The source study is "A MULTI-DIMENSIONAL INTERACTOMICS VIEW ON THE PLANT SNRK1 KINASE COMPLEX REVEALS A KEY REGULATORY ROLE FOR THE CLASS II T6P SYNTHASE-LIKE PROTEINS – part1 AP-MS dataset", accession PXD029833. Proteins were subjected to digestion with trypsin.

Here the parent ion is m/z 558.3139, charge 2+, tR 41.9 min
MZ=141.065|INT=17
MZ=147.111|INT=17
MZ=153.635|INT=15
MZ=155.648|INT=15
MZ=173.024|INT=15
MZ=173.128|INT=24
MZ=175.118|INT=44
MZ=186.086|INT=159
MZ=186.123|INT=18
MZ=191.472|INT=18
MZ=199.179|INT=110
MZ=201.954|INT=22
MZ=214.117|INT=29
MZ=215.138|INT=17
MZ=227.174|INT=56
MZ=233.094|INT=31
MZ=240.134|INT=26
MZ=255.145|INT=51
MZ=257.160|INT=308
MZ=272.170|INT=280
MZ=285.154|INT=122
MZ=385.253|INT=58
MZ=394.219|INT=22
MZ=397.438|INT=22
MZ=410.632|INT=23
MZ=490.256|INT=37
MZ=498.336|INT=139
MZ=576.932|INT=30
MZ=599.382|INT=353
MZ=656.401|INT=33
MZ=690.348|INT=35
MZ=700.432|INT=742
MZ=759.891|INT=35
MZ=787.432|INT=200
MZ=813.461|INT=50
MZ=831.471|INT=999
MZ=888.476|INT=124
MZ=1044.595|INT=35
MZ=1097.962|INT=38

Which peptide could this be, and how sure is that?
1. AGGVMTTLIPR | 99%

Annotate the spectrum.
m/z 175.118: y1 +R
m/z 272.170: y2 +P
m/z 385.253: y3 +I
m/z 498.336: y4 +L
m/z 599.382: y5 +T
m/z 700.432: y6 +T
m/z 831.471: y7 +M
m/z 186.086: b3 +AGG
m/z 285.154: b4 +V
m/z 255.145: y2-NH3
m/z 813.461: y7-H2O
m/z 257.160: a4
m/z 199.179: int(LI-CO)
m/z 214.117: int(GGV)
m/z 215.138: int(TL)
m/z 227.174: int(LI)
m/z 233.094: int(MT)

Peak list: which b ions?
b3 and b4.

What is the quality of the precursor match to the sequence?
m/z calculated: 558.3157. Resulting error: -3.2 ppm.